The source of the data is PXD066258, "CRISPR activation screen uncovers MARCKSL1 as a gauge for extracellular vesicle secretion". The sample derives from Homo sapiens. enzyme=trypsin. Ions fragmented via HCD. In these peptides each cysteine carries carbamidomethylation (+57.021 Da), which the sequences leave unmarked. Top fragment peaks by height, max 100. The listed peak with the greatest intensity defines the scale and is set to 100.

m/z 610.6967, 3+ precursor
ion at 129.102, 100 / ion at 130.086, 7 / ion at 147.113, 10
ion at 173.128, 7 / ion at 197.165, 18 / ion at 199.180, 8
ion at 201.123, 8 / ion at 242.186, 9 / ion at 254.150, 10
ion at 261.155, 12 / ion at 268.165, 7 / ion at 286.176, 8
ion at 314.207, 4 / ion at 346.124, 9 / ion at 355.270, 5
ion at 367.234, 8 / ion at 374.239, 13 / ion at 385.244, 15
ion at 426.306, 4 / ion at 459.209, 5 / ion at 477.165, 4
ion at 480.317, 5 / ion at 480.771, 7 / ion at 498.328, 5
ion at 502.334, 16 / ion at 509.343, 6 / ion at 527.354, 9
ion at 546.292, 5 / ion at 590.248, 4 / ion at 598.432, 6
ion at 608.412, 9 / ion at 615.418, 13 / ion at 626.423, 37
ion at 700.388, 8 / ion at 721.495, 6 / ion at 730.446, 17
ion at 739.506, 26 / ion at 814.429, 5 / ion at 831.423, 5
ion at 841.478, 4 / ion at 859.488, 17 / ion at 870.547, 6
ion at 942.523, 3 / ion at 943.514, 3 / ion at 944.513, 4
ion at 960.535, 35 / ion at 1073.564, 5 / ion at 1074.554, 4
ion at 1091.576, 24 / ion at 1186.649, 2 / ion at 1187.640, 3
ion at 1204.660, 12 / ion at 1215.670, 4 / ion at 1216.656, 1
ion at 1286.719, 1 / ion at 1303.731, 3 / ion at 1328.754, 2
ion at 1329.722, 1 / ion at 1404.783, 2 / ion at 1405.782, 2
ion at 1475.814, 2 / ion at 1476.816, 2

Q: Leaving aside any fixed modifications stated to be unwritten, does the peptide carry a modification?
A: No, nothing to report.

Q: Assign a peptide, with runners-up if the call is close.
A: KIIATVLMTEDIKLNK (99%)

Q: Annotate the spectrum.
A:
mz,ion
129.102,y(1)-H2O
130.086,y(1)-NH3
147.113,y(1)
173.128,int(TV-CO)
201.123,int(TV)
242.186,b(2)
261.155,y(2)
268.165,int(IAT-H2O)
286.176,int(IAT)
314.207,int(TVL)
346.124,int(TED)
355.270,b(3)
374.239,y(3)
385.244,int(IATV)
426.306,b(4)
459.209,int(TEDI)
477.165,int(MTED)
480.771,y(8)++
502.334,y(4)
509.343,b(5)-H2O
527.354,b(5)
546.292,y(9)++
598.432,a(6)
608.412,b(6)-H2O
615.418,y(5)
626.423,b(6)
721.495,b(7)-H2O
730.446,y(6)
739.506,b(7)
841.478,y(7)-H2O
859.488,y(7)
870.547,b(8)
942.523,y(8)-H2O
943.514,y(8)-NH3
960.535,y(8)
1073.564,y(9)-H2O
1074.554,y(9)-NH3
1091.576,y(9)
1186.649,y(10)-H2O
1187.640,y(10)-NH3
1204.660,y(10)
1215.670,b(11)
1303.731,y(11)
1328.754,b(12)
1404.783,y(12)
1405.782,y(12) isotope
1475.814,y(13)
1476.816,y(13) isotope

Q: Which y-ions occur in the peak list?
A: y1, y2, y3, y4, y5, y6, y7, y8, y9, y10, y11, y12 and y13.

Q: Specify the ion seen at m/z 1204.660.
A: For m/z 1204.660, the assignment is y(10): the last 10 residues (LMTEDIKLNK), charge 1+.

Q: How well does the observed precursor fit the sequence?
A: Error -0.7 ppm vs. calculated m/z 610.6971.

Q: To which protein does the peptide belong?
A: Eukaryotic translation initiation factor 4 gamma 1 (EIF4G1, Q04637), residues 714 to 729.